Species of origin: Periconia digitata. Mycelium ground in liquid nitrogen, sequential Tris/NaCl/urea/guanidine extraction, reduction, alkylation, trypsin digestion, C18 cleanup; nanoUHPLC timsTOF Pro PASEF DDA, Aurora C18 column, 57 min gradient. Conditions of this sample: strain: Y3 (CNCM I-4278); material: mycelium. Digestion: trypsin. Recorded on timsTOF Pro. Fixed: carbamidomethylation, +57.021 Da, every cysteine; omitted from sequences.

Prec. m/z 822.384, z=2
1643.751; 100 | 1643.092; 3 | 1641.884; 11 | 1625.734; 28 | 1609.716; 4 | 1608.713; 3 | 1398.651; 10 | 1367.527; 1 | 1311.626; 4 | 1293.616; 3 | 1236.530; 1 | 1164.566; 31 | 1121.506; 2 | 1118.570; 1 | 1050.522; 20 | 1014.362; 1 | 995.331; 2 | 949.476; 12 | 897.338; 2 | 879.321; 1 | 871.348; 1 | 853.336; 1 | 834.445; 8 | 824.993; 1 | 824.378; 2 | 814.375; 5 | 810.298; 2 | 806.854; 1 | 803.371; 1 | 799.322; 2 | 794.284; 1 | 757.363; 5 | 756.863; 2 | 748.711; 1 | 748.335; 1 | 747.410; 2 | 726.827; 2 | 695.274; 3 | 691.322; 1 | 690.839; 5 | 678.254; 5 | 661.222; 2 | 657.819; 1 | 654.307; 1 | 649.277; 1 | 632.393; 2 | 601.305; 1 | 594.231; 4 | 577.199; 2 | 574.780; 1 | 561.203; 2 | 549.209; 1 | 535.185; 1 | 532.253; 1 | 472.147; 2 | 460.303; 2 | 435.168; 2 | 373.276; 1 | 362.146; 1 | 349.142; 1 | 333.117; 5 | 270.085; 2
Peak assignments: 333.117: b3, 373.276: y3, 460.303: y4, 577.199: b5-NH3, 594.231: b5, 632.393: y6, 678.254: b6-NH3, 690.839: y13-H2O^2+, 691.322: y13-NH3^2+, 695.274: b6, 747.410: y7, 748.335: y14-NH3^2+, 756.863: y14^2+, 810.298: b7, 834.445: y8, 879.321: b8-H2O, 897.338: b8, 949.476: y9, 995.331: b9-NH3, 1050.522: y10, 1164.566: y11, 1293.616: y12-H2O, 1311.626: y12, 1367.527: b13-NH3, 1398.651: y13
Plausible peptides:
* MNSFNTDSDTASIIK	confident
PTMs: none
Bonds covered: 11 of 14
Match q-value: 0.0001
Protein: UTP--glucose-1-phosphate uridylyltransferase (PDIGIT_LOCUS7501, A0A9W4UDY4)
Protein positions: 174-188
Protein's organism: Periconia digitata
Termini: one end was not made by the enzyme
Order not fixed by the main ion series: T10-A11, I13-K15